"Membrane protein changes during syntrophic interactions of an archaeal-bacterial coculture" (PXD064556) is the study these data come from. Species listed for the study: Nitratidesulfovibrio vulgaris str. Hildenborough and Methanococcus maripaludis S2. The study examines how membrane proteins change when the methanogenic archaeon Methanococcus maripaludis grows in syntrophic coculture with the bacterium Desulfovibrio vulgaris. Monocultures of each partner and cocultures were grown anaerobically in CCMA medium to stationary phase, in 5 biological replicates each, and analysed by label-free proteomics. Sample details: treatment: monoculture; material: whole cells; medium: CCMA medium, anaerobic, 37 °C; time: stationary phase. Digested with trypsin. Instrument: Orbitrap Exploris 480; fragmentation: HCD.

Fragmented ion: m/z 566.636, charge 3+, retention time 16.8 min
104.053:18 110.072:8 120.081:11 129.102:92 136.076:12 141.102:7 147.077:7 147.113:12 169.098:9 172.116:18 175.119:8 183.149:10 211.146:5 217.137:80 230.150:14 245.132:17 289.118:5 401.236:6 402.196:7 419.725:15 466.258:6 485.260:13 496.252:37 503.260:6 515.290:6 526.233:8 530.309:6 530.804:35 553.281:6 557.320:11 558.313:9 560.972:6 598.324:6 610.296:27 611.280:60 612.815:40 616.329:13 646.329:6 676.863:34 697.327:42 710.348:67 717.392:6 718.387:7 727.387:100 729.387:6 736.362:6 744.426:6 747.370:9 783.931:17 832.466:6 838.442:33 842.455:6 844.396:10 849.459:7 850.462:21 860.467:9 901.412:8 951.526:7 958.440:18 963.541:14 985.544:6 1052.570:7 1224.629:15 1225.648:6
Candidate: MITKGDTIKVDYTGR 99%
Calculated monoisotopic mass: 1696.8818 Da
Matched intensity: 55%
Bonds covered: 11 of 14
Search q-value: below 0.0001
From protein: Peptidyl-prolyl cis-trans isomerase (MMP1190, Q6LY03)
Location: 1-15
Species: Methanococcus maripaludis
Stretches of unproven order: G5-D6, Y12-G14
Peaks accounted for: 175.119 [y1] | 496.252 [y4] | 611.280 [y5] | 710.348 [y6] | 838.442 [y7] | 419.725 [y7++] | 951.526 [y8] | 1052.570 [y9] | 1224.629 [y11] | 612.815 [y11++] | 676.863 [y12++] | 727.387 [y13++] | 485.260 [y13+++] | 783.931 [y14++] | 245.132 [b2] | 646.329 [b6] | 747.370 [b7] | 718.387 [y13-H2O++] | 217.137 [a2] | 230.150 [TK internal] | 402.196 [TKGD internal] | 104.053 [imm. M] | 136.076 [imm. Y]